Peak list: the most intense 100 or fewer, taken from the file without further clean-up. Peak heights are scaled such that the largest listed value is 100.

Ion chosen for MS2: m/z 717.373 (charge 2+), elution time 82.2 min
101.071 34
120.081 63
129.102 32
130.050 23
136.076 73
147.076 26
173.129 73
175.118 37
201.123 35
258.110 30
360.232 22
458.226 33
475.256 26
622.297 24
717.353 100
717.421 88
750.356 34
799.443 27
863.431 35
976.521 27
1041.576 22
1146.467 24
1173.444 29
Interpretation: SLQELLQM[Oxidation]DGKR
P(correct): 99%
Chemical formula: C59H104N18O21S
Bonds covered: 8 of 11
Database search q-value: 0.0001
Observed mass: 1432.731 Da
Fragment ions: a2 173.129 | y1 175.118 | y7 863.431 | b2 201.123 | immonium Q 101.071 | y6 750.356 | b4 458.226 | y8 976.521 | y7-CH4SO 799.443 | y4 475.256 | y5 622.297 | y3 360.232

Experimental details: Proteins were cut into peptides with trypsin. Data acquired on Q Exactive Plus.